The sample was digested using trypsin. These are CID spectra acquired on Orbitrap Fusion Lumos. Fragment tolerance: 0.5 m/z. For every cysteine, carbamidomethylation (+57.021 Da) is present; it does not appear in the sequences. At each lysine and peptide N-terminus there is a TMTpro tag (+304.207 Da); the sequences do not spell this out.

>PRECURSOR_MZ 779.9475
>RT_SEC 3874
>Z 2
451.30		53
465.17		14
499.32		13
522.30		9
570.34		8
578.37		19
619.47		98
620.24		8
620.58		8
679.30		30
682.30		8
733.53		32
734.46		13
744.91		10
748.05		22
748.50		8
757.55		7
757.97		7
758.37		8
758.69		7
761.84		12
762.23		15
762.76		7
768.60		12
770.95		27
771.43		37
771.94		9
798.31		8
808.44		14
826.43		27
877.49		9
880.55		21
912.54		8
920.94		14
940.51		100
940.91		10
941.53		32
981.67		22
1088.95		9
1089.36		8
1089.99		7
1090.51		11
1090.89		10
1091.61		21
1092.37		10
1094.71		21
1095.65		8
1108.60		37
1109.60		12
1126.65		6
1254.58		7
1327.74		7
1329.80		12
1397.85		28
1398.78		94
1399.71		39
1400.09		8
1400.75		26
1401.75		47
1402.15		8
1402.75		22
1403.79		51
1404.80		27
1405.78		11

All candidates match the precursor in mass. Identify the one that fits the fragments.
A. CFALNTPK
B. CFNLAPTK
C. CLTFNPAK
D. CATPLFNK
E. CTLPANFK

C: CLTFNPAK. b and y ions matched to peaks: 4 for A, 4 for B, 13 for C, 5 for D and 6 for E.

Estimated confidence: confident
Fragment ions: y1 = 451.30; b1 = 465.17; y2 = 522.30; b2 = 578.37; y3 = 619.47; b3 = 679.30; y4 = 733.53; y4 M+1 = 734.46; parent-18^2+ = 771.43; b4-18 = 808.44; b4 = 826.43; y5 = 880.55; a5 = 912.54; b5 = 940.51; y6 = 981.67; b7-18 = 1090.51; b7-17 = 1091.61; y7 = 1094.71; y7 M+1 = 1095.65; b7 = 1108.60; b7 M+1 = 1109.60